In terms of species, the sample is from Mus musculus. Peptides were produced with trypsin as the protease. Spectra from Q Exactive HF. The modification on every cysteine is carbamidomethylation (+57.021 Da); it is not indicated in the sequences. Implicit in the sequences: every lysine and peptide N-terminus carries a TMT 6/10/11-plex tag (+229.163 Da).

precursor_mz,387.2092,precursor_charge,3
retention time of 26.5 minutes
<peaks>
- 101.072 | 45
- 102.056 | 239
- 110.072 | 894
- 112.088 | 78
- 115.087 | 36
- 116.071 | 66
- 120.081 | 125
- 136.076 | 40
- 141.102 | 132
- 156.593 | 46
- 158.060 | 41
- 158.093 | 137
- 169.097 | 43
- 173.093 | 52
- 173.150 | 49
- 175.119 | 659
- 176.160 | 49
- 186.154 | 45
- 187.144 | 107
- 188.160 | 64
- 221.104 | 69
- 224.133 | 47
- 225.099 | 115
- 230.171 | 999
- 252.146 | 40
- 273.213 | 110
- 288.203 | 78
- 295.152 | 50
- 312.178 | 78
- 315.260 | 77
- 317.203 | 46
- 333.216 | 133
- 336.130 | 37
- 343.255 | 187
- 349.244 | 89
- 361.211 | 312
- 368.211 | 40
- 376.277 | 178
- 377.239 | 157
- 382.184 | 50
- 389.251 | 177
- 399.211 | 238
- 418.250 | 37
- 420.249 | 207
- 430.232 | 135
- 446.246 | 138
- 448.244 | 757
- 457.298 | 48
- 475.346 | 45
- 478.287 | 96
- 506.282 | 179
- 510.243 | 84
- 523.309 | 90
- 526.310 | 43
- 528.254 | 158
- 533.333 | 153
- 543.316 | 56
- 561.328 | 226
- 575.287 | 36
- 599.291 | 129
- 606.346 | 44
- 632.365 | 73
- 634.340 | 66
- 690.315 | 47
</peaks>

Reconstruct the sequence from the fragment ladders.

With a charge of 3+, the precursor at m/z 387.2092 amounts to 1158.606 Da as a neutral molecule.

y series, read from the C-terminus, starting from water plus a proton (19.018):
y1 175.119: +156.101 = R
y2 312.178: +137.059 = H
y3 399.211: +87.033 = S
y4 528.254: +129.043 = E
y5 599.291: +71.037 = A
Mass difference, last y ion to MH+: 560.32 = a gap that this step does not resolve

Reading from the N-terminal end, the b series starts at a proton (1.007):
b1 361.211: +360.204 = M with the terminal +229.16
b2 448.244: +87.033 = S
b3 561.328: +113.084 = L/I
b4 632.365: +71.037 = A

So the match is MSLAESHR, and its mass works out to 1158.602 Da. The ladders do not distinguish L from I.

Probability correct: 99%
Annotation:
y1: 175.12
y2: 312.18
y2++: 156.59
y3: 399.21
y4: 528.25
y5: 599.29
b1: 361.21
b2: 448.24
b3: 561.33
b4: 632.37
y1-NH3: 158.09
y2-NH3: 295.15
y3-NH3: 382.18
y4-H2O: 510.24
b2-H2O: 430.23
b3-H2O: 543.32
a1: 333.22
a2: 420.25
a3: 533.33
int(SH): 225.10
imm. E: 102.06
imm. H: 110.07
imm. R-NH3: 112.09
tag ion: 230.17